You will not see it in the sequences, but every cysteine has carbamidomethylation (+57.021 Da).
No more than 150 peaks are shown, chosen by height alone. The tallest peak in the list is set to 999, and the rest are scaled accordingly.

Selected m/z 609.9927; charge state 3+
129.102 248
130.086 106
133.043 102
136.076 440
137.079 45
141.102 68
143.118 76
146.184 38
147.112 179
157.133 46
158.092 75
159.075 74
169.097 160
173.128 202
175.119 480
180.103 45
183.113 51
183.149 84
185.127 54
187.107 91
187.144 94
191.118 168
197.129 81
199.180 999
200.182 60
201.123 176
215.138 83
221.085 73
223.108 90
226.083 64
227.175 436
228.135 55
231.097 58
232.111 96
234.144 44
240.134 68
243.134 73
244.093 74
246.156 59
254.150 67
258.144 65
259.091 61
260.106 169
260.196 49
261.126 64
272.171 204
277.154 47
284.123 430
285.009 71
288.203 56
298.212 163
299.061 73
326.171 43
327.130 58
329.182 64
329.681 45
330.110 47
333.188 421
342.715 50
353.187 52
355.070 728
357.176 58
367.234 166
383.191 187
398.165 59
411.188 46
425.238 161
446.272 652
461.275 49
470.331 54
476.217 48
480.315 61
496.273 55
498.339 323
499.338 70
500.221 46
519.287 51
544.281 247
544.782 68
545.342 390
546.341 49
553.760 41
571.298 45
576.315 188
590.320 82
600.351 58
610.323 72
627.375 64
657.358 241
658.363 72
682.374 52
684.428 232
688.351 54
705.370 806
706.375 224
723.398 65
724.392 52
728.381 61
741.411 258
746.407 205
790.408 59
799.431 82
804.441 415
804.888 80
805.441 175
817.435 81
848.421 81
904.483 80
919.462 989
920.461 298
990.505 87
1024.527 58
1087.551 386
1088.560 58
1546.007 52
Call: IIASIENPADVCVLSAR 99%
Error: +0.1 ppm
Bonds covered: 13 of 16
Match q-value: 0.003
From protein: Small ribosomal subunit protein uS2 (TRIADDRAFT_49917, B3RPX6)
Precursor neutral mass: 1826.956 Da
Peak identities:
133.043: immonium C(cam)
141.102: int. PA-CO
157.133: int. IA-CO
158.092: y1-NH3
159.075: int. AS
169.097: int. PA
173.128: int. SI-CO
175.119: y1
183.113: int. SI-H2O
185.127: int. IA
199.180: a2
200.182: a2 isotope
201.123: int. SI
215.138: int. IE-CO
226.083: int. EN-H2O
227.175: b2
232.111: int. VC-CO
243.134: int. IE
244.093: int. EN
246.156: y2
260.106: int. VC
284.123: int. PAD
298.212: b3
333.188: y3
353.187: y6++
357.176: int. IEN
367.234: b4-H2O
383.191: int. PADV
398.165: int. NPAD
446.272: y4
480.315: b5-H2O
544.281: y10++
544.782: y10++ isotope
545.342: y5
546.341: y5 isotope
627.375: b6
688.351: y6-NH3
705.370: y6
706.375: y6 isotope
723.398: b7-H2O
724.392: b7-NH3
741.411: b7
804.441: y7
805.441: y7 isotope
919.462: y8
920.461: y8 isotope
990.505: y9
1024.527: b10
1087.551: y10
1088.560: y10 isotope

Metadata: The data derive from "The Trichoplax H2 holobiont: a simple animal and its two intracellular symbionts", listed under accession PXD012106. Taxon: Trichoplax sp. H2. The enzyme used for digestion was trypsin. The spectra come from Q Exactive, and fragmentation was by HCD.